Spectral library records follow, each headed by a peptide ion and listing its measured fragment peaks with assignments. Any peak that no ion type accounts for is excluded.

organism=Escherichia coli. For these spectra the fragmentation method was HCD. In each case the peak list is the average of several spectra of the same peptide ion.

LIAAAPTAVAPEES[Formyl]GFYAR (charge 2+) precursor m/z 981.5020
136.076	16	imm(Y)
169.097	6	int. AP
175.119	32	y1
181.097	5	int. PT-H2O
185.129	7	int. IA
199.108	5	int. PT
199.181	26	a2
214.119	18	int. AAA
227.176	23	b2
242.150	7	int. AVA
256.166	15	int. IAA
298.213	28	b3
327.203	40	int. IAAA
341.256	8	a4
369.213	8	int. PTAV
369.250	18	b4
857.389	5	y7
1083.474	51	y9
1154.514	36	y10
1253.588	21	y11
1324.624	10	y12
1522.722	100	y14
Reliability: near certain, 99%

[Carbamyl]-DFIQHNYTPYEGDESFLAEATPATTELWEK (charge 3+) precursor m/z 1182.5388
120.081	30	imm(F)
147.113	5	y1
173.092	6	int. AT
185.129	6	int. LA
201.087	8	int. AE
233.128	5	int. PY-CO
258.145	6	y2-H2O
261.124	5	int. PY
270.145	5	int. ATP
276.156	8	y2
302.099	5	int. EGD
306.108	10	b2
390.165	10	int. PYE
419.192	8	b3
462.234	17	y3
500.235	9	int. PATTE
516.218	5	int. HNYT
537.777	5	y9(2+)
562.214	19	int. PYEGD
575.318	13	y4
613.319	11	int. PATTEL
684.307	10	b5
691.256	15	int. PYEGDE
704.362	6	y5
798.349	13	b6
805.408	8	y6
906.456	10	y7
961.415	28	b7
977.492	6	y8
1044.452	33	b8-H2O
1062.464	85	b8
1074.545	100	y9
1175.592	42	y10
1228.623	5	y11-H2O
1246.629	26	y11
1322.577	14	b10
1357.658	6	y12-H2O
1375.674	22	y12
1428.701	5	y13-H2O
1446.709	24	y13
1451.623	18	b11
1508.645	5	b12
1559.799	7	y14
1623.673	5	b13
1821.730	7	b15-H2O
Reliability: near certain, 99%

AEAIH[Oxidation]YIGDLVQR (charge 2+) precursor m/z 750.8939
110.072	26	imm(H)
136.075	23	imm(Y)
157.133	39	int. AI-CO
158.092	8	y1-NH3
171.113	20	int. IG
173.092	28	a2
175.119	43	y1
185.128	23	int. AI
201.087	60	b2
201.122	14	int. DL-CO
229.118	10	int. DL
272.124	69	b3
303.175	25	y2
338.182	25	int. AIH[Oxidation]
357.214	17	a4
385.209	12	b4
402.246	17	y3
501.243	16	int. AIH[Oxidation]Y
515.328	41	y4
630.359	17	y5
687.377	100	y6
800.459	30	y7
963.523	35	y8
1099.547	38	b10
1116.582	50	y9
Reliability: near certain, 99%